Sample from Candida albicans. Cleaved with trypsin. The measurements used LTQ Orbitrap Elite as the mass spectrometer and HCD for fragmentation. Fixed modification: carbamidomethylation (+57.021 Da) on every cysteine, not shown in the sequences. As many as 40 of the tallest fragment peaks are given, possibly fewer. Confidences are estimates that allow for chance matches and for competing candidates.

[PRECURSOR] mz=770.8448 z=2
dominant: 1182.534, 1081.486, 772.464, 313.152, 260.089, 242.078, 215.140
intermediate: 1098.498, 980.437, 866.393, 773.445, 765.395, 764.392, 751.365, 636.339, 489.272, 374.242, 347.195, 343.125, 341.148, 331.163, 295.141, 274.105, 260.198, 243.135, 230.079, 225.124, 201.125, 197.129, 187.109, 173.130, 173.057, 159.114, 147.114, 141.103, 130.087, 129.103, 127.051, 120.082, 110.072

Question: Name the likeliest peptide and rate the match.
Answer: GDSVTTNDDFDNLK
How sure: near certain
Other possibilities: none

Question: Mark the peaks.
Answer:
120.08 → imm(F)
129.10 → y1-H2O
130.09 → y1-NH3
147.11 → y1
159.11 → int SV-CO
173.06 → b2
173.13 → int VT-CO
187.11 → int SV
201.13 → int VT
230.08 → int ND
242.08 → b3-H2O
260.09 → b3
260.20 → y2
341.15 → b4-H2O
374.24 → y3
489.27 → y4
636.34 → y5
751.37 → y6
866.39 → y7
980.44 → y8
1081.49 → y9
1182.53 → y10

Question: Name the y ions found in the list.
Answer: y1, y2, y3, y4, y5, y6, y7, y8, y9 and y10.